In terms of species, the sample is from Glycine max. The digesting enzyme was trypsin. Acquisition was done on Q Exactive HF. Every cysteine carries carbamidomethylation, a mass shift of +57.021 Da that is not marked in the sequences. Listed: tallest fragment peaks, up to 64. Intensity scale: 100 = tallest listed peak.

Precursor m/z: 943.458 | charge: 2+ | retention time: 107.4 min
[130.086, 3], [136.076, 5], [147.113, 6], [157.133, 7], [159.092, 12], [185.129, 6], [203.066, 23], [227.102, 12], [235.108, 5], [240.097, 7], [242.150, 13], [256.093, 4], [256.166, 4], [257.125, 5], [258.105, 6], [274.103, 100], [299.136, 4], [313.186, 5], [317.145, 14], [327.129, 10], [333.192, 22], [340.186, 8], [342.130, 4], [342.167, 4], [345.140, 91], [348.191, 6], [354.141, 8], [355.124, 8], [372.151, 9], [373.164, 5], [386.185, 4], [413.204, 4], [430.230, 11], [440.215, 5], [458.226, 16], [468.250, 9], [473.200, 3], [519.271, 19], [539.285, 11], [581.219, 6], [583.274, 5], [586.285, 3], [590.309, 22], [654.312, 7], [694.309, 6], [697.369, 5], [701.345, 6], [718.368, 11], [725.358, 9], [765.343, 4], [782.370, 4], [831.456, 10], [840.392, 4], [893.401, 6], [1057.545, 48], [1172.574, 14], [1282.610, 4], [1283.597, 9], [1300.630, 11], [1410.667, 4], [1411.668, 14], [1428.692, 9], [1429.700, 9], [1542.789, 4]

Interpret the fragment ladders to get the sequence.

The precursor ion at m/z 943.458 carries charge 2+, so its neutral mass is 1884.901 Da.

In the y series, reading runs from the C-terminus and begins at water plus a proton (19.018):
y1 147.113: +128.095 = K
y2 333.192: +186.079 = W
y3 519.271: +186.079 = W
y4 590.309: +71.038 = A
y5 718.368: +128.059 = Q
y6 831.456: +113.088 = L/I
y8 1057.545: +226.089 = a gap that fits E + P (order open)
y9 1172.574: +115.029 = D
y10 1300.630: +128.056 = Q
y11 1428.692: +128.062 = Q
The whole peptide (MH+) lies 457.22 above the last y ion, matching an unread stretch

b series, N-terminal end first, starting from the mass of a proton (1.007):
b2 203.066: +202.059 = a gap that fits A + M, or D + S (order open)
b3 274.103: +71.037 = A
b4 345.140: +71.037 = A
b5 458.226: +113.086 = L/I
b6 586.285: +128.059 = Q

Sequence with mass gaps: {202.059}AALQQD{226.089}LQAWWK. Leu and Ile weigh the same, so both are written L.

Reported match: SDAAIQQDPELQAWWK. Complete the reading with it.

202.059 = SD (calculated 202.059)
226.089 = PE (calculated 226.095)
Calculated mass 1884.901 Da; observed 1884.901 Da.

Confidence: 99%
Identified fragments: 130.086: y1-NH3, 147.113: y1, 157.133: int AI-CO, 159.092: W immonium, 185.129: int AI, 203.066: b2, 227.102: int PE, 242.150: int IQ, 256.093: b3-H2O, 256.166: int AAI, 257.125: int QQ, 274.103: b3, 313.186: int AIQ, 317.145: a4, 327.129: b4-H2O, 333.192: y2, 340.186: int PEL, 342.130: int DPE, 345.140: b4, 372.151: int QQD, 373.164: int WW, 386.185: int QAW, 430.230: a5, 440.215: b5-H2O, 458.226: b5, 519.271: y3, 539.285: int PELQA, 586.285: b6, 590.309: y4, 701.345: y5-NH3, 718.368: y5, 725.358: int PELQAW, 831.456: y6, 1057.545: y8, 1172.574: y9, 1282.610: y10-H2O, 1283.597: y10-NH3, 1300.630: y10, 1410.667: y11-H2O, 1411.668: y11-NH3, 1428.692: y11, 1429.700: y11 13C